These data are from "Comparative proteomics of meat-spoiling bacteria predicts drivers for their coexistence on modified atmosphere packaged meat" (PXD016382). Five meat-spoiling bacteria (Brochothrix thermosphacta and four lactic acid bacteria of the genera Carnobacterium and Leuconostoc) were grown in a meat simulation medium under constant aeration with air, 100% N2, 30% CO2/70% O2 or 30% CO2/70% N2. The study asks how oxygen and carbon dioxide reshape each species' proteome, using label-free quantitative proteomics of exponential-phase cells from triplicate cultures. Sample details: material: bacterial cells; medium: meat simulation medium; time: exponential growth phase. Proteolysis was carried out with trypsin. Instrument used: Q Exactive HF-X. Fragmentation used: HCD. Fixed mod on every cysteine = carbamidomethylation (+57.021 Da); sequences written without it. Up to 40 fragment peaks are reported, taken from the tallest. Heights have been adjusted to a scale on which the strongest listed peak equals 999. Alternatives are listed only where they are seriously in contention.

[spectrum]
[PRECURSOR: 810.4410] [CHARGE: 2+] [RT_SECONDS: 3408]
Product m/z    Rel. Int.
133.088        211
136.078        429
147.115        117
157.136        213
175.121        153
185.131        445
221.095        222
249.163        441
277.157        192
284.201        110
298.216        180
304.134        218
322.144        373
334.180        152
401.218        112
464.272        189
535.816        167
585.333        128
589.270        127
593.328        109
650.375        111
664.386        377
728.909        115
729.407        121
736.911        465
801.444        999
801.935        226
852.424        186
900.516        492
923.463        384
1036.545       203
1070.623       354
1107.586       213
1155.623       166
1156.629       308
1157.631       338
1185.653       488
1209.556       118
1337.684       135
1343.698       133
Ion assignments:
y1 +R: 175.121
y4 +AFA: 464.272
y6 +SI: 664.386
y7 +H: 801.444
y8 +V: 900.516
y10 +GL: 1070.623
y10^2+: 535.816
y11 +D: 1185.653
y11^2+: 593.328
y14^2+ +GTI: 728.909
b2 +YG: 221.095
b3 +T: 322.144
b3-H2O: 304.134
b6-H2O: 589.270
precursor-NH3^2+: 801.935
internal IA-CO: 157.136
internal IA: 185.131
Y immonium: 136.078
y14^2+ isotope: 729.407
Possible identities:
* YGTIDGLVHSIAFAR (prob. 0.99)
Modifications: none; Elemental formula: C74H114N20O21; Monoisotopic mass: 1618.8467 Da; Precursor mass error: +12.8 ppm; Cleavages seen: 10 of 14; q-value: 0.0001